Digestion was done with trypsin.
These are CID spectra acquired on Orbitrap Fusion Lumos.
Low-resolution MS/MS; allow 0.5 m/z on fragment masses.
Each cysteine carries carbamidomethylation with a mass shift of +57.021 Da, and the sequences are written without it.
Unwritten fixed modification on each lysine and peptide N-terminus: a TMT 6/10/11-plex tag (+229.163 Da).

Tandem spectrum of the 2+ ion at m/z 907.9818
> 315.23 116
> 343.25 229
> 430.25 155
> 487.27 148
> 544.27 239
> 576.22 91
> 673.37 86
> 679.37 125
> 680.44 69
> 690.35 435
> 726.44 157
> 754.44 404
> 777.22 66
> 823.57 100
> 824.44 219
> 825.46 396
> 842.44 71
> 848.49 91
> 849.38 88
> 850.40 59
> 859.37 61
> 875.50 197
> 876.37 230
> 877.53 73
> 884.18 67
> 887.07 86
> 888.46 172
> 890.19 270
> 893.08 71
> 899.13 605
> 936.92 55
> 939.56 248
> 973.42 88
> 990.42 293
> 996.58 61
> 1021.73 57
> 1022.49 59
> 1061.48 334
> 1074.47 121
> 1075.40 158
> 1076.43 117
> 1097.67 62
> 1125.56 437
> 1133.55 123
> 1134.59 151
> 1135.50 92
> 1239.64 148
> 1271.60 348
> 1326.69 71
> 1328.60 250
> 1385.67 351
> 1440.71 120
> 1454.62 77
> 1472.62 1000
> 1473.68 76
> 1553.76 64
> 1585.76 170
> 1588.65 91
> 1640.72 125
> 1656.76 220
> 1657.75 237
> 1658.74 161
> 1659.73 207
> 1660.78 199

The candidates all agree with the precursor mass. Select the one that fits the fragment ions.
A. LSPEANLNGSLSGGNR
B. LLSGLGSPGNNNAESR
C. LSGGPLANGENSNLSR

Answer C: LSGGPLANGENSNLSR. Tally of matched b and y ions: 8 for A, 9 for B and 23 for C.

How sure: 99%
Marked peaks: 576.22 y5 | 690.35 y6 +N | 876.37 y8 +GE | 990.42 y9 +N | 1061.48 y10 +A | 1271.60 y12 +PL | 1328.60 y13 +G | 1385.67 y14 +G | 1472.62 y15 +S | 343.25 b1 +L | 430.25 b2 +S | 487.27 b3 +G | 544.27 b4 +G | 754.44 b6 +PL | 825.46 b7 +A | 939.56 b8 +N | 996.58 b9 +G | 1125.56 b10 +E | 1239.64 b11 +N | 1326.69 b12 +S | 1440.71 b13 +N | 1553.76 b14 +L | 1640.72 b15 +S | 673.37 y6-NH3 | 859.37 y8-NH3 | 973.42 y9-NH3 | 1454.62 y15-H2O | 315.23 a1 | 726.44 a6 | 1097.67 a10 | 899.13 precursor-H2O(2+) | 877.53 y8 M+1 | 1473.68 y15 M+1